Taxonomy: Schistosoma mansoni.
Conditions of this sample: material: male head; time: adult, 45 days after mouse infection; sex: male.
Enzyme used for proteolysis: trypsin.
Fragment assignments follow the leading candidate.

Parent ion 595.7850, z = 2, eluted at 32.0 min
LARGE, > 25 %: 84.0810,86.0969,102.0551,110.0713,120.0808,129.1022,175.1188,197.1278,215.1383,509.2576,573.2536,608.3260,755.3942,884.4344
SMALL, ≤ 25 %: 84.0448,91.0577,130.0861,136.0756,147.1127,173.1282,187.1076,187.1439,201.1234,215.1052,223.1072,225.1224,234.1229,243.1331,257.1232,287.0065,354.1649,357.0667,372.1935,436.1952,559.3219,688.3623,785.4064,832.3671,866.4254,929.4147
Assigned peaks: y1 at 175.1188, y3 at 436.1952, y4 at 573.2536, b2 at 243.1331, y4-CH4SO at 509.2576, y5-CH4SO at 608.3260, y6-CH4SO at 755.3942, y7-CH4SO at 884.4344, b2-H2O at 225.1224, b3-H2O at 354.1649, a1 at 102.0551, a2 at 215.1383, imm. E-H2O at 84.0448, imm. L/I at 86.0969, imm. H at 110.0713, imm. F at 120.0808
Assignment: EIEFVHNM[Oxidation]R
Confidence: 99%
Molecular formula: C51H79N15O16S
Theoretical neutral mass: 1189.5550 Da
Error: +0.4 ppm
Backbone bonds with an ion: 4 of 8
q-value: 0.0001
Species: Schistosoma mansoni
Observed mass: 1189.555 Da
Stretches of unproven order: E1-I2, E3-V5, N7-M8